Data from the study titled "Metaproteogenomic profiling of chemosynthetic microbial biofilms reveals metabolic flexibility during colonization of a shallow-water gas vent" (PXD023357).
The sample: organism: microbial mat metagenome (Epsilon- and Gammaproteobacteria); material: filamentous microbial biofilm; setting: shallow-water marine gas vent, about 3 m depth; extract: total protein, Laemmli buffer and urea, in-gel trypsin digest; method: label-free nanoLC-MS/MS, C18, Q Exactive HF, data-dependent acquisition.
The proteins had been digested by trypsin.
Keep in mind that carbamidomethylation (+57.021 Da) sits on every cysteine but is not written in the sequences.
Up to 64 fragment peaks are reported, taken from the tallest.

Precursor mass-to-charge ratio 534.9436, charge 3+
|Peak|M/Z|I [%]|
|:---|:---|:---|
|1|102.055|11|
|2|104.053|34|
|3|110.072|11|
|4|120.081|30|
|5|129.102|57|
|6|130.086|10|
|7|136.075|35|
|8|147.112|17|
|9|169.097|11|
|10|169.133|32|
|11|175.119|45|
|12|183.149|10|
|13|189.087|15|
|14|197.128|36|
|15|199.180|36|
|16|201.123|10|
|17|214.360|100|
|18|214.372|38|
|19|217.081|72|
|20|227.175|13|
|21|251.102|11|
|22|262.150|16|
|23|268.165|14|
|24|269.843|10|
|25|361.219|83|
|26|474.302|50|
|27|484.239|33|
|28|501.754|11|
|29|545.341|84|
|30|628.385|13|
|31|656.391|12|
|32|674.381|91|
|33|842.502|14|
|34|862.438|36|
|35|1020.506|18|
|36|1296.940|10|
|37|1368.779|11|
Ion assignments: [(674.38, "y6"), (545.34, "y5"), (361.22, "y3"), (217.08, "b2"), (474.30, "y4"), (175.12, "y1"), (862.44, "y8"), (197.13, "int. PV"), (104.05, "M immonium"), (484.24, "b5"), (169.13, "int. PV-28"), (1020.51, "y10"), (262.15, "y2"), (189.09, "a2"), (268.17, "int. APV"), (169.10, "int. AP"), (102.06, "E immonium"), (501.75, "y10-18^2")]
Call: TDAPVVGTGMEAIVSR
Confidence: 99%
Modified residues: none | Theoretical neutral mass: 1601.8083 Da | Mass error: +0.4 ppm | Explained intensity: 61% | Cleavages seen: 10 of 15